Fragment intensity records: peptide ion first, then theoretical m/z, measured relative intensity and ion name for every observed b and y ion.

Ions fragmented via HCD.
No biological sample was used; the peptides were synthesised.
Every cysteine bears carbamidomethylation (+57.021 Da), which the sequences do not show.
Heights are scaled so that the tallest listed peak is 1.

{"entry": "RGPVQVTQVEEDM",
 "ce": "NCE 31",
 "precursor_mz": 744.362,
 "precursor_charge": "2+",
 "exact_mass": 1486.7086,
 "mzs": [150.0583,265.0853,319.1927,369.7165,394.1279,410.2510,433.7458,483.2800,523.1705,538.3096,547.8013,622.2389,637.3780,669.8361,738.4257,866.4843,965.5527,1094.5953,1223.6378,1338.6648],
 "intensities": [0.566,0.666,0.064,0.179,0.111,0.228,0.225,0.289,0.125,0.315,0.109,0.069,0.661,0.075,0.366,1.000,0.856,0.622,0.437,0.220],
 "assignment": ["y1","y2","b6++","b7++","y3","b4","b8++","b9++","y4","b5","b10++","y5","b6","b12++","b7","b8","b9","b10","b11","b12"]}

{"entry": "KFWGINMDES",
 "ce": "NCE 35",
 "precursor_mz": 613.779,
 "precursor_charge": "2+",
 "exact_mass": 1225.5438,
 "mzs": [106.0499,235.0925,276.1707,316.6814,350.1194,373.7029,439.2231,462.2500,481.1599,519.2714,595.2028,632.3555,746.3984,877.4389,992.4658,1121.5084],
 "intensities": [0.989,0.152,0.391,0.012,0.098,0.051,0.027,0.686,0.057,0.376,0.042,1.000,0.676,0.233,0.692,0.083],
 "assignment": ["y1","y2","b2","b5++","y3","b6++","b7++","b3","y4","b4","y5","b5","b6","b7","b8","b9"]}

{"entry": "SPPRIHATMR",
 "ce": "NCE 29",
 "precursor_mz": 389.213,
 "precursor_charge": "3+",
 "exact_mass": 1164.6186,
 "mzs": [175.1190,185.0921,306.1594,308.1552,344.6981,407.2071,442.7478,478.2442,491.2742,539.8005,615.3032,728.3872],
 "intensities": [0.110,0.040,0.006,0.013,0.013,0.034,0.028,0.084,1.000,0.099,0.033,0.037],
 "assignment": ["y1","b2","y2","y5++","b6++","y3","y7++","y4","y8++","y9++","y5","y6"]}

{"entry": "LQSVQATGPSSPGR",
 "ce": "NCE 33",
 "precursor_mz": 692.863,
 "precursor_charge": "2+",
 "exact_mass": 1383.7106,
 "mzs": [175.1190,232.1404,242.1499,329.1819,329.1932,416.2252,428.2504,479.2411,503.2572,528.7753,556.3090,600.3100,636.3206,657.3315,728.3937,758.3792,785.4152,829.4163,957.4749,1056.5320,1056.5432,1143.5753,1271.6339],
 "intensities": [0.060,0.018,0.782,0.505,0.505,0.092,0.053,0.018,0.025,0.007,0.020,0.345,0.021,0.695,0.014,0.706,0.010,0.752,0.855,0.245,0.245,1.000,0.010],
 "assignment": ["y1","y2","b2","b3","y3","y4","b4","y10++","y5","y11++","b5","y6","y13++","y7","b7","y8","b8","y9","y10","b11","y11","y12","y13"]}

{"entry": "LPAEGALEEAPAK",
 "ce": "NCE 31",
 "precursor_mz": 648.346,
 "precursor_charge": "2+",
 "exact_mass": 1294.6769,
 "mzs": [147.1128,211.1441,218.1499,282.1812,315.2027,386.2398,411.2238,539.2824,591.8037,644.3250,757.4091,781.4091,885.4677,981.4888,1014.5102,1085.5474],
 "intensities": [0.353,0.445,0.073,0.163,0.397,0.157,0.173,0.083,1.000,0.165,0.156,0.068,0.416,0.093,0.318,0.529],
 "assignment": ["y1","b2","y2","b3","y3","y4","b4","b6","y12++","y6","y7","b8","y9","b10","y10","y11"]}

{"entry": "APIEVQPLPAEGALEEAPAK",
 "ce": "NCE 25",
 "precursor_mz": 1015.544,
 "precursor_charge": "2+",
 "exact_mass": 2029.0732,
 "mzs": [169.0972,282.1812,315.2027,386.2398,411.2238,510.2922,515.2824,591.8037,638.3508,644.3250,696.8721,735.4036,757.4091,760.9014,848.4876,874.9569,885.4677,980.0253,1145.6201,1182.6001,1295.6842,1392.7369,1520.7955,1619.8639,1644.8479,1715.8850,1748.9065],
 "intensities": [0.035,0.043,0.113,0.037,0.181,0.279,0.033,0.040,0.521,0.031,0.035,0.030,0.014,0.060,0.154,0.012,0.054,0.043,0.029,0.356,0.040,1.000,0.156,0.073,0.016,0.034,0.026],
 "assignment": ["b2","b3","y3","y4","b4","b5","y5","y12++","b6","y6","y14++","b7","y7","y15++","b8","y17++","y9","y19++","b11","y12","y13","y14","y15","y16","b16","b17","y17"]}

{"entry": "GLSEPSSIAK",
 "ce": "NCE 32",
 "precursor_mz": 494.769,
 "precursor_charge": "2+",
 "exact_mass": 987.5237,
 "mzs": [147.1128,171.1128,218.1499,258.1448,301.6790,331.2340,387.1874,418.2660,505.2980,602.3508,731.3934,818.4254],
 "intensities": [0.040,0.280,0.065,0.096,0.198,0.039,0.008,0.043,0.052,1.000,0.088,0.574],
 "assignment": ["y1","b2","y2","b3","y6++","y3","b4","y4","y5","y6","y7","y8"]}